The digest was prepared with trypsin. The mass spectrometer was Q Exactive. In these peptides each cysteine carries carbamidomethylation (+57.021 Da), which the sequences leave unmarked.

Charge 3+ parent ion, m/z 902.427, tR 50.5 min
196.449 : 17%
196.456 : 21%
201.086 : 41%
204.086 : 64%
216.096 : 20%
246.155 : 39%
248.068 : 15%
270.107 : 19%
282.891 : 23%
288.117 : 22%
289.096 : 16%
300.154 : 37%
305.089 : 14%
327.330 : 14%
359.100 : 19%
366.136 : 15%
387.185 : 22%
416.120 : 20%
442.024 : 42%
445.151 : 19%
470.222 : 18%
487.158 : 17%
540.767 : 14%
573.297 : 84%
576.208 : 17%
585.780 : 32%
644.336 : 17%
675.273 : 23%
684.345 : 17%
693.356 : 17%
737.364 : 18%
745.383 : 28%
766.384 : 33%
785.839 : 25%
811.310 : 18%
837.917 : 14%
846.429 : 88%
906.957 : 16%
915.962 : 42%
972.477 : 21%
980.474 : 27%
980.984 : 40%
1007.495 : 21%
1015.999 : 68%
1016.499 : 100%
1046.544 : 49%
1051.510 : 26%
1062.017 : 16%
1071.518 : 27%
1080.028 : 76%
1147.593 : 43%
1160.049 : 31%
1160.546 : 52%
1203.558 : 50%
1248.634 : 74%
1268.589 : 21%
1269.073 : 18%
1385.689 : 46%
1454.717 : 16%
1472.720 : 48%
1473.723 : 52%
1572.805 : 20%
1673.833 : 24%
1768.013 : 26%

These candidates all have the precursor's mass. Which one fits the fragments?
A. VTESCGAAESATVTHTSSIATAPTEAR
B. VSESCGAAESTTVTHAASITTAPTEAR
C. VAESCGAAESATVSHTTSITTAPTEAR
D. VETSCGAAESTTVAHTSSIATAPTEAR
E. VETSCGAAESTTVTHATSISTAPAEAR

Which one? C, VAESCGAAESATVSHTTSITTAPTEAR.

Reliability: 99%
Ion assignments: 246.155 -> y2+ +AR; 573.297 -> y5+ +PTE; 644.336 -> y6+ +A; 745.383 -> y7+ +T; 846.429 -> y8+ +T; 1046.544 -> y10+ +SI; 1147.593 -> y11+ +T; 1248.634 -> y12+ +T; 1385.689 -> y13+ +H; 693.356 -> y13++; 1472.720 -> y14+ +S; 915.962 -> y18++; 980.474 -> y19++ +E; 1015.999 -> y20++ +A; 1051.510 -> y21++ +A; 1080.028 -> y22++ +G; 1160.049 -> y23++ +C; 1203.558 -> y24++ +S; 300.154 -> b3+ +VAE; 387.185 -> b4+ +S; 675.273 -> b7+ +CGA; 684.345 -> y13-H2O++; 1454.717 -> y14-H2O+; 906.957 -> y18-H2O++; 1007.495 -> y20-NH3++; 1071.518 -> y22-NH3++; 201.086 -> internal-AE; 248.068 -> internal-SC; 270.107 -> internal-AES-H2O; 288.117 -> internal-AES; 289.096 -> internal-CGA; 305.089 -> internal-SCG; 1016.499 -> y20++ M+1; 1160.546 -> y23++ M+1; 1473.723 -> y14+ M+1